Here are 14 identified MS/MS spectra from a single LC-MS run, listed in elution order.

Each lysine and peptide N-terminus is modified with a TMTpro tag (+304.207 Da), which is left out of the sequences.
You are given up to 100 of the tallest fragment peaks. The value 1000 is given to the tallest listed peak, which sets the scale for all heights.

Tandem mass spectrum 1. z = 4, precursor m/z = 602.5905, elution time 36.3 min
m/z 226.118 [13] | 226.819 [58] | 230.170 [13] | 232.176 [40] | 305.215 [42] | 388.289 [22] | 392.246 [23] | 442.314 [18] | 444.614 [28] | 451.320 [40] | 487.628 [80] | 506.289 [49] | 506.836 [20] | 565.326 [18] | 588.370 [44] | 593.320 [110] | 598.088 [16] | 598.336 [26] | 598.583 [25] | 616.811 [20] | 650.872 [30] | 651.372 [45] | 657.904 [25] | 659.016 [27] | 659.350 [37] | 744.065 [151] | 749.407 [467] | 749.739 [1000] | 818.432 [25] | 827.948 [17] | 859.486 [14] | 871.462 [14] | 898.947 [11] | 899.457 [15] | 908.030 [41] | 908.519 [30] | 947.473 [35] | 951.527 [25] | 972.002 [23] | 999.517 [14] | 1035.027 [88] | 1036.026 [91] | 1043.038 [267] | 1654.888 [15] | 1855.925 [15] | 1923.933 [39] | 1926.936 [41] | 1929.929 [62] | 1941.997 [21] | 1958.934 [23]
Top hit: SNSPQEERYEKK - very high
Modifications: only the fixed ones
Theoretical neutral mass: 2406.3325 Da
Stretches of unproven order: none
Interpreted peaks:
593.320: b3
487.628: y6³⁺
506.289: b2
588.370: y4²⁺
305.215: whole tag
451.320: y1
947.473: b6
444.614: y5³⁺
598.336: precursor-NH3⁴⁺
598.583: precursor-NH3⁴⁺ M+1
951.527: y10²⁺
657.904: y5-NH3²⁺
818.432: b5
392.246: b1
506.836: y3²⁺
616.811: b8²⁺
442.314: y2²⁺
565.326: a3
598.088: precursor-H2O⁴⁺
859.486: y8²⁺

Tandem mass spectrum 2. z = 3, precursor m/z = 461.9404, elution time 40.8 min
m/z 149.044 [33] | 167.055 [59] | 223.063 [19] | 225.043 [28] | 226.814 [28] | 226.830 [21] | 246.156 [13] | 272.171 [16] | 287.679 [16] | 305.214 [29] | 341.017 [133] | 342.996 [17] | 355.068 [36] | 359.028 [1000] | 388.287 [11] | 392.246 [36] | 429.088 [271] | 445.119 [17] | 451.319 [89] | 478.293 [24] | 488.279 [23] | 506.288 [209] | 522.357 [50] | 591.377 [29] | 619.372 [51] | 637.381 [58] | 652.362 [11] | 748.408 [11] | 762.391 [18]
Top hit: SNLQDAK - very high
Modifications: only the fixed ones
Theoretical neutral mass: 1382.8015 Da
Stretches of unproven order: none
Interpreted peaks:
506.288: b2
451.319: y1
637.381: y3
619.372: b3
522.357: y2
392.246: b1
591.377: a3
305.214: whole tag
478.293: a2
488.279: b2-H2O
748.408: y4-NH3

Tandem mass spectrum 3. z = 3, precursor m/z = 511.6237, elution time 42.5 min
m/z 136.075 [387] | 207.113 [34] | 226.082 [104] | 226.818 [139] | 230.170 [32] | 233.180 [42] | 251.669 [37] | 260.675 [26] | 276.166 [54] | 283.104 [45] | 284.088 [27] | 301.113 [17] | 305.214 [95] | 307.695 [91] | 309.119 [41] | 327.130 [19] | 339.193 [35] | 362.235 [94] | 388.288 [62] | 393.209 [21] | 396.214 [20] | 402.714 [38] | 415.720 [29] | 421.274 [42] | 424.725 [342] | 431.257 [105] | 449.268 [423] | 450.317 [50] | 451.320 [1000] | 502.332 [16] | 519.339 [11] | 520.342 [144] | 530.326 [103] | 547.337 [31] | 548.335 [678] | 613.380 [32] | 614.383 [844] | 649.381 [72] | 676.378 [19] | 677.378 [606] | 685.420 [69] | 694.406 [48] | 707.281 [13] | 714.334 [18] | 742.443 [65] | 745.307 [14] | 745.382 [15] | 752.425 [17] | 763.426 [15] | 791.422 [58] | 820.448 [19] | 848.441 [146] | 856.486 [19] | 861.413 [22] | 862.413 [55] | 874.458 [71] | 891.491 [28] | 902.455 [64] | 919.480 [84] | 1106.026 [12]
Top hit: GSVENGAYK - very high
Modifications: only the fixed ones
Theoretical neutral mass: 1531.8492 Da
Stretches of unproven order: none
Interpreted peaks:
451.320: y1
614.383: y2
548.335: b3
677.378: b4
449.268: b2
136.075: Imm-Y
848.441: b6
520.342: a3
431.257: b2-H2O
530.326: b3-H2O
305.214: whole tag
362.235: b1
307.695: y2²⁺
919.480: b7
649.381: a4
685.420: y3
742.443: y4
902.455: b7-NH3
791.422: b5
283.104: ENG-H2O internal
421.274: a2
891.491: a7
820.448: a6
856.486: y5
301.113: ENG internal
763.426: a5

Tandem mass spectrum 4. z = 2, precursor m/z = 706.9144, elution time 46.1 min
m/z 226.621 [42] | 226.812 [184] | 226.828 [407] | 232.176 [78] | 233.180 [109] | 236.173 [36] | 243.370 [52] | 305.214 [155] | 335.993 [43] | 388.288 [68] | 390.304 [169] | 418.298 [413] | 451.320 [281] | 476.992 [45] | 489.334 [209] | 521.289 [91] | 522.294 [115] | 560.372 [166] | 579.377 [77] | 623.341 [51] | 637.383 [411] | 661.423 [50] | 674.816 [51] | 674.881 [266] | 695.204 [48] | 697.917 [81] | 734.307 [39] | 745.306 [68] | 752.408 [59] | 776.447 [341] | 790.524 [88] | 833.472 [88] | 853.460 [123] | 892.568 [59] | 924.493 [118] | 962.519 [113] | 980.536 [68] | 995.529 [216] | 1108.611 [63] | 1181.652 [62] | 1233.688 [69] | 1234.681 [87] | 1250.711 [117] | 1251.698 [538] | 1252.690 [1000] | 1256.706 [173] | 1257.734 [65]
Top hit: IAATDGEK - very high
Modifications: only the fixed ones
Theoretical neutral mass: 1411.8168 Da
Stretches of unproven order: none
Interpreted peaks:
418.298: b1
637.383: y3
776.447: b5
451.320: y1
995.529: y7
489.334: b2
390.304: a1
560.372: b3
305.214: whole tag
853.460: y5
924.493: y6
962.519: b7
833.472: b6
697.917: precursor-H2O²⁺
752.408: y4
661.423: b4

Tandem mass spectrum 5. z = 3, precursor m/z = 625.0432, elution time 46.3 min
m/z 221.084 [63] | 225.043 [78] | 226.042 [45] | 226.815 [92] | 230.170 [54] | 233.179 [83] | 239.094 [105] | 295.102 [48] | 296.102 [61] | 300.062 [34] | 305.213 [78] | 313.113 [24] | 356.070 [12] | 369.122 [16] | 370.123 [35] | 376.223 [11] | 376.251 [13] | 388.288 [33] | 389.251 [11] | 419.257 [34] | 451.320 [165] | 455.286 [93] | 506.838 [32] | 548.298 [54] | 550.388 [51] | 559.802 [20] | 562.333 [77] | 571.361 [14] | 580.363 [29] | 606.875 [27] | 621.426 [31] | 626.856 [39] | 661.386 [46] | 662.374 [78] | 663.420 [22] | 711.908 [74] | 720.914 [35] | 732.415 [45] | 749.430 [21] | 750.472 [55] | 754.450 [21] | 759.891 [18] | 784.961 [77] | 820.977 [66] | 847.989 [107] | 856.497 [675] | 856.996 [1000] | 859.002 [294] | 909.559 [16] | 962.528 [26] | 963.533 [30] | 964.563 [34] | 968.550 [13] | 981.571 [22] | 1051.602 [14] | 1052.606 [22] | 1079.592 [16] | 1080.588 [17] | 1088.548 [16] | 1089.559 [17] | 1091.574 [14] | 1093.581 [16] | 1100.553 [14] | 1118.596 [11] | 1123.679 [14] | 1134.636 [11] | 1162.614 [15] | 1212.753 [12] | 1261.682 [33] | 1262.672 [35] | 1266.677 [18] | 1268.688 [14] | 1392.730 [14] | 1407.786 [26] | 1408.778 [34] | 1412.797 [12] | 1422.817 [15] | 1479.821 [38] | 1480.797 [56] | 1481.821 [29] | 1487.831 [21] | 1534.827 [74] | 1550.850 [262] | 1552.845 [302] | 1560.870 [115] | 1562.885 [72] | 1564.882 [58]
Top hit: NELAEKEK - high
Modifications: only the fixed ones
Theoretical neutral mass: 1872.1138 Da
Stretches of unproven order: none
Interpreted peaks:
451.320: y1
305.213: whole tag
711.908: b7²⁺
548.298: b2
661.386: b3
732.415: b4
419.257: b1
506.838: y3²⁺
580.363: y2
606.875: y5²⁺
663.420: y6²⁺
1422.817: b7
571.361: y4²⁺
1212.753: y5

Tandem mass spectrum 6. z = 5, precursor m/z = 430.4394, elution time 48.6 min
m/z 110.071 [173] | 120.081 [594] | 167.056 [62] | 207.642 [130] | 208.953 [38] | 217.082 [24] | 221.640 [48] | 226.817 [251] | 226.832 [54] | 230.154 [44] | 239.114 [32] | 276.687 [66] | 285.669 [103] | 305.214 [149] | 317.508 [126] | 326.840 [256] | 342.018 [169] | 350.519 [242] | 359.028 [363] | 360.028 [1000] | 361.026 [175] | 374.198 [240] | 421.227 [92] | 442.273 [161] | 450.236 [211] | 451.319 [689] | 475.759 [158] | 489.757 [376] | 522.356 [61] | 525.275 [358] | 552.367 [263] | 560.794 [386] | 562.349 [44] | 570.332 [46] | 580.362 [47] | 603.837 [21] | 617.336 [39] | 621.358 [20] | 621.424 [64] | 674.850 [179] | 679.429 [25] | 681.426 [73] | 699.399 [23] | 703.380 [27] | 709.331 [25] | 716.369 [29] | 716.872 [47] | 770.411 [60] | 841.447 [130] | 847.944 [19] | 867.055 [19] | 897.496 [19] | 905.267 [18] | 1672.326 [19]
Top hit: HQAEAHAAIDTFTK - very high
Modifications: only the fixed ones
Theoretical neutral mass: 2147.1620 Da
Stretches of unproven order: A3-E4, T11-F12
Interpreted peaks:
451.319: y1
120.081: Imm-F
560.794: b8²⁺
489.757: b6²⁺
525.275: b7²⁺
552.367: y2
326.840: b6³⁺
350.519: b7³⁺
374.198: b8³⁺
450.236: b10³⁺
674.850: b10²⁺
110.071: Imm-H
442.273: b1
305.214: whole tag
841.447: b5
285.669: b2²⁺
421.227: b5²⁺
681.426: y3-H2O
276.687: y2²⁺
770.411: b4
221.640: b1²⁺
716.872: b11-H2O²⁺ M+1
570.332: b2
617.336: b9²⁺
716.369: b11-H2O²⁺
217.082: DT internal
897.496: y5-H2O

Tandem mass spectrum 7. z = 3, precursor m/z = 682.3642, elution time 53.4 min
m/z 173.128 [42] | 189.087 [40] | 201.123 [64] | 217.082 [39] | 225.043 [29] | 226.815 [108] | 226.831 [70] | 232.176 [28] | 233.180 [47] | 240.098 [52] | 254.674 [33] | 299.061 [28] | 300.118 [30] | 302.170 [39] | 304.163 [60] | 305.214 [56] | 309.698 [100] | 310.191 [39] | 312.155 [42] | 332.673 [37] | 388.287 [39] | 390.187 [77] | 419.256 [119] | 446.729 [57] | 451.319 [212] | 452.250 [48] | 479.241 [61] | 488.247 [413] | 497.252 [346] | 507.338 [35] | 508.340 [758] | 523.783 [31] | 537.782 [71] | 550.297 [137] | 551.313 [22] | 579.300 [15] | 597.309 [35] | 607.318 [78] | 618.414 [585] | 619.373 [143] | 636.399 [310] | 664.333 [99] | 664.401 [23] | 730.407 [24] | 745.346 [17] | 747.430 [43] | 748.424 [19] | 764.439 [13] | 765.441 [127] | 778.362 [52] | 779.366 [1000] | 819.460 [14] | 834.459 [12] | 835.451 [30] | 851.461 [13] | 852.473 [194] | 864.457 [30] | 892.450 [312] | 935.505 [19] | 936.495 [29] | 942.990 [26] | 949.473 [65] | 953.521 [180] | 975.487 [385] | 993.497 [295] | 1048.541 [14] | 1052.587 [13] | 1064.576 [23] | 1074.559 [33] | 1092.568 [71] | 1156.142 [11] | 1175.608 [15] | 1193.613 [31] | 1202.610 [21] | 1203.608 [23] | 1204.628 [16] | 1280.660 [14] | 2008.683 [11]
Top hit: NMGGDITVTSEQGK - very high
Modifications: only the fixed ones
Theoretical neutral mass: 2044.0756 Da
Stretches of unproven order: none
Interpreted peaks:
779.366: b5
508.340: y2
975.487: b7-H2O
892.450: b6
636.399: y3
993.497: b7
451.319: y1
852.473: y5
953.521: y6
619.373: y3-NH3
550.297: b2
765.441: y4
419.256: b1
664.333: b4
607.318: b3
1092.568: b8
201.123: TV internal
305.214: whole tag
747.430: y4-H2O
173.128: TV-CO internal
189.087: TS internal
217.082: SE internal
302.170: TVT internal
310.191: y3-NH3²⁺
1074.559: b8-H2O
254.674: y2²⁺
1193.613: b9
864.457: a6
835.451: y5-NH3
936.495: y6-NH3
1064.576: a8
935.505: y6-H2O
1175.608: b9-H2O
1052.587: y7
834.459: y5-H2O

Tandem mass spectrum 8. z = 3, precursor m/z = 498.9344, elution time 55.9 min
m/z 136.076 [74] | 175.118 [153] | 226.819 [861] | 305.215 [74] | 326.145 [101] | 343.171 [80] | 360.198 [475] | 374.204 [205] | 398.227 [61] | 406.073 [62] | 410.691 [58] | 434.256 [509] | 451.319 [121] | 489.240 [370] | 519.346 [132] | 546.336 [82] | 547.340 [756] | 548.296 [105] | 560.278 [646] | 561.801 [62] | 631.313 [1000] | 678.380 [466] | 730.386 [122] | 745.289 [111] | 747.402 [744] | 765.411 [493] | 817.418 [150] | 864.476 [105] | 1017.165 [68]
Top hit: ELMSVAAEGQR - very high
Modifications: only the fixed ones
Theoretical neutral mass: 1493.7833 Da
Stretches of unproven order: G9-Q10
Interpreted peaks:
631.313: y6
547.340: b2
747.402: b4-H2O
560.278: y5
434.256: b1
765.411: b4
360.198: y3
678.380: b3
489.240: y4
175.118: y1
817.418: y8
519.346: a2
730.386: y7
864.476: b5
343.171: y3-NH3
305.215: whole tag

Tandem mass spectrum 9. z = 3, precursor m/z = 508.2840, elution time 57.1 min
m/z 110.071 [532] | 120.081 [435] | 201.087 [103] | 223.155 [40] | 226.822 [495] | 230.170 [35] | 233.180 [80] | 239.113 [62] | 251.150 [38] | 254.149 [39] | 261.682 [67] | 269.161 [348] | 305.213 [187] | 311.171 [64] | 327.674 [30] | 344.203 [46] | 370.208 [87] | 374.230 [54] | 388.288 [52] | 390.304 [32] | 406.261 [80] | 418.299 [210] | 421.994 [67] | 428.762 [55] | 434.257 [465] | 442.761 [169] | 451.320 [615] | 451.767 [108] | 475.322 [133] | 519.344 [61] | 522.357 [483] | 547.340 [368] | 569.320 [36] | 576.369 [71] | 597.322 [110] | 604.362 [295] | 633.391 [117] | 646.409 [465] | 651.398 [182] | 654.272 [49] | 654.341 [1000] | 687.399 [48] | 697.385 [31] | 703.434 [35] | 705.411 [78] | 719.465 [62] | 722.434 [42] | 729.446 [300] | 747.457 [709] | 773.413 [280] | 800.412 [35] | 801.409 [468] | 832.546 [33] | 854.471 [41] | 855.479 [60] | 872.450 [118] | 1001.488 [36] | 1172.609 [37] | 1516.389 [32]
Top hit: EYGFAEAK - very high
Modifications: only the fixed ones
Theoretical neutral mass: 1521.8324 Da
Stretches of unproven order: none
Interpreted peaks:
654.341: b3
451.320: y1
522.357: y2
801.409: b4
434.257: b1
120.081: Imm-F
773.413: a4
305.213: whole tag
651.398: y3
872.450: b5
633.391: y3-H2O
597.322: b2
201.087: AE internal
406.261: a1
705.411: y4-NH3
261.682: y2²⁺
722.434: y4
1001.488: b6
569.320: a2

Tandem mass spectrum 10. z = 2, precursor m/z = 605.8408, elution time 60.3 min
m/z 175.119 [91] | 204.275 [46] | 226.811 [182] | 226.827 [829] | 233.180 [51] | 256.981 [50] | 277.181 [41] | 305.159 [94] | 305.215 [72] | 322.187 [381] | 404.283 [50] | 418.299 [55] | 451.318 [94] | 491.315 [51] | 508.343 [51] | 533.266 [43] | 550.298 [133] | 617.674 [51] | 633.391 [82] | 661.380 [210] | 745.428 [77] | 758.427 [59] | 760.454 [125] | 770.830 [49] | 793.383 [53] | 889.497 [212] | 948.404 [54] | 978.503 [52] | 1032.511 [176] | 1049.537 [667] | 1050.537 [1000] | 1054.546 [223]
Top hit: LNEVEFR - high
Modifications: only the fixed ones
Theoretical neutral mass: 1209.6678 Da
Stretches of unproven order: N2-E3
Interpreted peaks:
322.187: y2
889.497: b5
661.380: b3
550.298: y4
760.454: b4
305.159: y2-NH3
175.119: y1
633.391: a3
305.215: whole tag
418.299: b1
793.383: y6
533.266: y4-NH3

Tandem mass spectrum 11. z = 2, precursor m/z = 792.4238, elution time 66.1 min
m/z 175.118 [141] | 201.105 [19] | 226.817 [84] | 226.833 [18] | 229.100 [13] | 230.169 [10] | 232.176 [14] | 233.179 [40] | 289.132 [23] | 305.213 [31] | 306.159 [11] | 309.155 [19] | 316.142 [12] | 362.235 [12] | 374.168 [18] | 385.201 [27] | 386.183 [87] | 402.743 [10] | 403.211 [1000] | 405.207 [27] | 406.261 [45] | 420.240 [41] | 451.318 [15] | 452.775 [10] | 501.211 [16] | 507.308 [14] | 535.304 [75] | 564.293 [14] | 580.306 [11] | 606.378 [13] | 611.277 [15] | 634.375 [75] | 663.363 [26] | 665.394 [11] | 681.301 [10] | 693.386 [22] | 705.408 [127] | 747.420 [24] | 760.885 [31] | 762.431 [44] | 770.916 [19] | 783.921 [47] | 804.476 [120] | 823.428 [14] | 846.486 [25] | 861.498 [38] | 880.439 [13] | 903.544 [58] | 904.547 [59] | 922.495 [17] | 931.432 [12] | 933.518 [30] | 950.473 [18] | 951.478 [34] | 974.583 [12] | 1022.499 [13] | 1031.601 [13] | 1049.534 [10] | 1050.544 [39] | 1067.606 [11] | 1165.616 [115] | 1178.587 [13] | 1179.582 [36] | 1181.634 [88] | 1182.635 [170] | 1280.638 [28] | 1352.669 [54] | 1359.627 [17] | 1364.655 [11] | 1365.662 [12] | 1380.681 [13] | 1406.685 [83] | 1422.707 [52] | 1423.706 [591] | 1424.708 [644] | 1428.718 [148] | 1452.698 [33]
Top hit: TEVAVVYDPMR - very high
Modifications: only the fixed ones
Theoretical neutral mass: 1582.8350 Da
Stretches of unproven order: Y7-D8
Interpreted peaks:
403.211: y3
175.118: y1
705.408: b4
804.476: b5
1181.634: b8
386.183: y3-NH3
634.375: b3
535.304: b2
904.547: b6 M+1
903.544: b6
406.261: b1
305.213: whole tag
385.201: y3-H2O
289.132: y2-NH3
201.105: PM-CO internal
950.473: y8
501.211: y4-NH3
507.308: a2
606.378: a3
229.100: PM internal
1178.587: y10
306.159: y2
681.301: y5
1049.534: y9

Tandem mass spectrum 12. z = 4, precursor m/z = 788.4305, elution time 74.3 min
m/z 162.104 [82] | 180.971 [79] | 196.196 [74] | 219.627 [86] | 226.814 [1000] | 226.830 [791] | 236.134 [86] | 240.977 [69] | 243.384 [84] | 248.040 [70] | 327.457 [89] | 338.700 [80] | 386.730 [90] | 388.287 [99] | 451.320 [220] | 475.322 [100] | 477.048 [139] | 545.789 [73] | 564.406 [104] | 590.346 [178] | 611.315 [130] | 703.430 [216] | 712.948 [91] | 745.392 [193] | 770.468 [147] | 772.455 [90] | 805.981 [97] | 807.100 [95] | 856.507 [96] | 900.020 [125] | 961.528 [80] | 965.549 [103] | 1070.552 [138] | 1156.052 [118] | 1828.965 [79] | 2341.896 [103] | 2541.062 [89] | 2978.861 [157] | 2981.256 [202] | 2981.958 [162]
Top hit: IGDISTSNEMSTADAKEDLIK - very high
Modifications: only the fixed ones
Theoretical neutral mass: 3149.6947 Da
Stretches of unproven order: I1-G2, S5-E9, A15-L19
Interpreted peaks:
451.320: y1
703.430: b4
590.346: b3
770.468: y8²⁺
900.020: y11²⁺
564.406: y2
965.549: y12²⁺
475.322: b2
805.981: y9²⁺
856.507: y10²⁺
712.948: y7²⁺
772.455: b5-H2O

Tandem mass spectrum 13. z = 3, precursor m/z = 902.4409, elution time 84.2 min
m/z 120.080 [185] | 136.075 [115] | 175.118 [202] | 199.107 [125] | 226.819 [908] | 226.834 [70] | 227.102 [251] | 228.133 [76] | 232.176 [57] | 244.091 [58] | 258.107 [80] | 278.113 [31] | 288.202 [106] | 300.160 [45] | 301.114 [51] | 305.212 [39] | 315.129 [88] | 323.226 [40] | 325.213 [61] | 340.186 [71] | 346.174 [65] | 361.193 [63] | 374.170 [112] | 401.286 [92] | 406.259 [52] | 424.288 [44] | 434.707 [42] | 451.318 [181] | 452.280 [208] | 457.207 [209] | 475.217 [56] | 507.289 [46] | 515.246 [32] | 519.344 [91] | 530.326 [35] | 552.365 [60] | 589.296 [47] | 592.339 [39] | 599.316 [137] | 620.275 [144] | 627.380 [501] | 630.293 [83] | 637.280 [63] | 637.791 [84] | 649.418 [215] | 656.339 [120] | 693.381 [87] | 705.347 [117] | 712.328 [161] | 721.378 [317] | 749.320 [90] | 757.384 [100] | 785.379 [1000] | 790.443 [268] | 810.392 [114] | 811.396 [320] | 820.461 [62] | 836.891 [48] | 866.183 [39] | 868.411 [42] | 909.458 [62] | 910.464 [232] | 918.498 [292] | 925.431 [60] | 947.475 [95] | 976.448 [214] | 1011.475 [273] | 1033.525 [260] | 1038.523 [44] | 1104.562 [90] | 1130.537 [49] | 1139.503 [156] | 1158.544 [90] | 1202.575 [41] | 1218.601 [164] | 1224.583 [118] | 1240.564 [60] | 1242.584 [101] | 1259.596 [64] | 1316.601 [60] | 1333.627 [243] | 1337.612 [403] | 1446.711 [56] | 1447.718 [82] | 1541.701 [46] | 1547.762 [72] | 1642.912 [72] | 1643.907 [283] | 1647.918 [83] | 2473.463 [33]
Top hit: FM[Oxidation]GEPEFTIDNADQYPEILR - very high
Modifications: oxidation on M2
Theoretical neutral mass: 2704.3015 Da
Stretches of unproven order: P5-E6
Interpreted peaks:
785.379: b4
627.380: y5
721.378: b4-CH4SO
918.498: y7
1011.475: b6
790.443: y6
1033.525: y8
1333.627: y11
452.280: b1
175.118: y1
120.080: Imm-F
1218.601: y10
599.316: b2
656.339: b3
136.075: Imm-Y
374.170: PEF internal
288.202: y2
757.384: a4
947.475: b6-CH4SO
401.286: y3
1104.562: y9
1158.544: b7
315.129: ADQ internal
1447.718: y12 M+1
1547.762: y13
340.186: PEI internal
1259.596: b8
1316.601: y11-NH3
1446.711: y12
475.217: PEFT internal
301.114: DNA internal
424.288: a1
305.212: whole tag
592.339: b3-CH4SO
530.326: y4

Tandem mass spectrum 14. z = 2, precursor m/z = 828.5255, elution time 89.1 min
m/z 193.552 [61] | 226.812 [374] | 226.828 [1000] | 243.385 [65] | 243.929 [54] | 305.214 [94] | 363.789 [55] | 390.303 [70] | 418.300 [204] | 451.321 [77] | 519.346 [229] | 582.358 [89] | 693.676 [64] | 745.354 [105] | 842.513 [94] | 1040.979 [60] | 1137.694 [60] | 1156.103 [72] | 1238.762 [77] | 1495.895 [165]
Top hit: ITPVVFIMK - very high
Modifications: only the fixed ones
Theoretical neutral mass: 1655.0341 Da
Stretches of unproven order: P3-V5, F6-I7
Interpreted peaks:
519.346: b2
418.300: b1
305.214: whole tag
842.513: y4
582.358: y2
451.321: y1
1238.762: y8
390.303: a1
1137.694: y7

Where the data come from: Protease used: trypsin. Source instrument: Orbitrap Fusion Lumos.